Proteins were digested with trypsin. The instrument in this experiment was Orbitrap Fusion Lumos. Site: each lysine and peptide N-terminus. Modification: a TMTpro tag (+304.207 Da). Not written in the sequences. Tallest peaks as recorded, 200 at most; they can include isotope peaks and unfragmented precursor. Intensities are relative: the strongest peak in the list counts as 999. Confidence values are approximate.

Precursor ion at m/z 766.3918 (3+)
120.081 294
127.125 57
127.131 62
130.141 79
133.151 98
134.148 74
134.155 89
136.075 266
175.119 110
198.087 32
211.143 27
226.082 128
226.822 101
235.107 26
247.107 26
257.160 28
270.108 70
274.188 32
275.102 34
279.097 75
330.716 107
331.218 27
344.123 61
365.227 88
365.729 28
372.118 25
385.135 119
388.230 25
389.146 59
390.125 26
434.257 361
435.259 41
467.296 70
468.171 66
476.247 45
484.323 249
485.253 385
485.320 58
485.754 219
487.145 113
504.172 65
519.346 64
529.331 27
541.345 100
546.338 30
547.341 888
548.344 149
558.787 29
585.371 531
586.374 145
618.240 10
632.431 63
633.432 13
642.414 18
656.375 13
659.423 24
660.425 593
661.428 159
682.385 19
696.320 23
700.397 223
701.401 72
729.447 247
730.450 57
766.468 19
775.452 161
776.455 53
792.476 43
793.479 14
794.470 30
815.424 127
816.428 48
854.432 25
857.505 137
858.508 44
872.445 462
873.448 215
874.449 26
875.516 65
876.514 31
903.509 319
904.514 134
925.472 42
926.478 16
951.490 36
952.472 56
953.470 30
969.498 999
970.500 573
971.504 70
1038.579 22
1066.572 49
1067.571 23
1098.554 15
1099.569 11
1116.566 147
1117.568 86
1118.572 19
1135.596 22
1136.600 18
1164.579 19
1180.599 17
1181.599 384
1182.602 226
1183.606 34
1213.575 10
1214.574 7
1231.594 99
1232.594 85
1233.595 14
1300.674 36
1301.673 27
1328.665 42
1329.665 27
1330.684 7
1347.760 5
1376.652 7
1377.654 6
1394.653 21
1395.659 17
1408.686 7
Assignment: ELLS[+27.9949]QYDFPGDDTPIVR
Confidence in the match: strong
Formula: C97[13C]7H158N22[15N]2O34 | Calculated mass: 2296.1548 Da | Intensity explained: 84% | Bonds covered: 15 of 16 | Observed mass: 2296.154 Da | Order taken from the database: P14-I15
Ions assigned: 120.081 is immonium F | 127.125 is reporter ion | 127.131 is reporter ion | 130.141 is reporter ion | 133.151 is reporter ion | 134.148 is reporter ion | 134.155 is reporter ion | 136.075 is immonium Y | 175.119 is y1+ | 211.143 is internal-PI | 257.160 is y2-NH3+ | 270.108 is internal-PGD | 274.188 is y2+ | 279.097 is internal-YD | 385.135 is internal-PGDD | 434.257 is b1+ | 435.259 is b1+ iso1 | 467.296 is y4-NH3+ | 476.247 is y9-H2O++ | 484.323 is y4+ | 485.253 is y9++ | 485.754 is y9++ iso1 | 519.346 is a2+ | 529.331 is b2-H2O+ | 547.341 is b2+ | 548.344 is b2+ iso1 | 558.787 is y10++ | 585.371 is y5+ | 586.374 is y5+ iso1 | 632.431 is a3+ | 633.432 is a3+ iso1 | 642.414 is b3-H2O+ | 660.425 is b3+ | 661.428 is b3+ iso1 | 682.385 is y6-H2O+ | 700.397 is y6+ | 701.401 is y6+ iso1 | 775.452 is b4+ | 776.455 is b4+ iso1 | 815.424 is y7+ | 816.428 is y7+ iso1 | 854.432 is y8-H2O+ | 872.445 is y8+ | 873.448 is y8+ iso1 | 874.449 is y8+ iso2 | 875.516 is a5+ | 876.514 is a5+ iso1 | 903.509 is b5+ | 904.514 is b5+ iso1 | 951.490 is y9-H2O+ | 952.472 is y9-NH3+ | 953.470 is y9-NH3+ iso1 | 969.498 is y9+ | 970.500 is y9+ iso1 | 971.504 is y9+ iso2 | 1038.579 is a6+ | 1066.572 is b6+ | 1067.571 is b6+ iso1 | 1098.554 is y10-H2O+ | 1116.566 is y10+ | 1117.568 is y10+ iso1 | 1118.572 is y10+ iso2 | 1164.579 is b7-NH3+ | 1181.599 is b7+ | 1182.602 is b7+ iso1 | 1183.606 is b7+ iso2 | 1213.575 is y11-H2O+ | 1214.574 is y11-H2O+ iso1 | 1231.594 is y11+ | 1232.594 is y11+ iso1 | 1233.595 is y11+ iso2 | 1300.674 is a8+ | 1301.673 is a8+ iso1 | 1328.665 is b8+ | 1329.665 is b8+ iso1 | 1376.652 is y12-H2O+ | 1377.654 is y12-H2O+ iso1 | 1394.653 is y12+ | 1395.659 is y12+ iso1 | 1408.686 is b9-NH3+